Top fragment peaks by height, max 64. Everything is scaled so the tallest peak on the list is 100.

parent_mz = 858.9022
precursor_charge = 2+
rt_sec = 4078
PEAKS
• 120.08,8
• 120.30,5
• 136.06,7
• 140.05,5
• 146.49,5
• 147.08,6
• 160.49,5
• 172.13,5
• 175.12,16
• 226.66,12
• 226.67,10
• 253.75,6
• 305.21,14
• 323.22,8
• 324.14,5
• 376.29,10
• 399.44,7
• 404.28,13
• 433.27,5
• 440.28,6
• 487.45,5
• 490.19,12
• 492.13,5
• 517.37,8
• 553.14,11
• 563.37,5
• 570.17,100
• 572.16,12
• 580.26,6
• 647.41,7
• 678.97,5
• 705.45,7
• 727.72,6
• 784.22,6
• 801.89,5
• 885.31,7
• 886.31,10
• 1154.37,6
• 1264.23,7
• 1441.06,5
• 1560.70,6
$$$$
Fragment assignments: y_1 +R 175.12, y_4 +PC(mmts)C(mmts) 570.17, y_7 +SLD 885.31, b_1 +(tmtpro)-V 404.28, b_2 +L 517.37, y_4-NH3 553.14, a_1 376.29, whole tag 305.21
Rank 1: (tmtpro)-VLISDSLDPC(mmts)C(mmts)R
P(correct): 0.75
Next best: something else [0.25]

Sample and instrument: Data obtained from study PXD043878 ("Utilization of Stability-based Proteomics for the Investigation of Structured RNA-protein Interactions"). The sample was prepared from Homo sapiens. The sample: strain: LNCaP; material: nuclear lysate. Enzyme: trypsin. Setup: Orbitrap Exploris 480, HCD.